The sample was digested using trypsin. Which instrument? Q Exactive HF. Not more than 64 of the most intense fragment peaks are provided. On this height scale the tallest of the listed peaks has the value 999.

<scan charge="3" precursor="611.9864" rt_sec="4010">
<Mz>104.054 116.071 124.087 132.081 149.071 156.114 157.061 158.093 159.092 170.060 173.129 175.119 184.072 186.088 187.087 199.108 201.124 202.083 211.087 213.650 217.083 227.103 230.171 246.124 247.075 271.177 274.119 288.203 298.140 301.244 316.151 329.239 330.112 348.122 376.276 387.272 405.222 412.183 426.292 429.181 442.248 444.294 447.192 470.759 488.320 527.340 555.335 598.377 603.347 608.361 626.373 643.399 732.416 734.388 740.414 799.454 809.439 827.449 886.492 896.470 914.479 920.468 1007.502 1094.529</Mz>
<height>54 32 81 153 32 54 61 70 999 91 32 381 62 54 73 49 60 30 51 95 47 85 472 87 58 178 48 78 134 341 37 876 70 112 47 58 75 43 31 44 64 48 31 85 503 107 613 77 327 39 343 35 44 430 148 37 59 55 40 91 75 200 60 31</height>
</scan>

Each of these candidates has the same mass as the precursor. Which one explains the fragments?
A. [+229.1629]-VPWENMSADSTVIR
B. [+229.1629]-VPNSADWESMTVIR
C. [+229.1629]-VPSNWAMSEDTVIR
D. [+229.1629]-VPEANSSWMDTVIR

Chosen: D ([+229.1629]-VPEANSSWMDTVIR). Matched b and y fragment ions: 6 for A, 6 for B, 7 for C and 16 for D.

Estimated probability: 0.99
Peak identities:
159.092 Imm-W
329.239 b1
555.335 b3
488.320 y4
230.171 cleaved tag
734.388 y6
175.119 y1
626.373 b4
301.244 a1
603.347 y5
920.468 y7
271.177 y2-17
740.414 b5
298.140 internal PEA
348.122 internal MDT
527.340 a3
896.470 b7-18
246.124 internal SW-28
227.103 internal PE
288.203 y2
598.377 a4
914.479 b7
158.093 y1-17
330.112 internal MDT-18
184.072 internal NS-18
201.124 internal TV
1007.502 y8
809.439 b6-18
387.272 y3
247.075 internal MD
827.449 b6
104.054 Imm-M
186.088 internal AN
199.108 internal PE-28
274.119 internal SW
217.083 internal DT
412.183 internal PEAN
608.361 b4-18
316.151 internal DTV
799.454 a6
173.129 internal TV-28
447.192 internal MDTV
426.292 b2
1094.529 y9
202.083 internal NS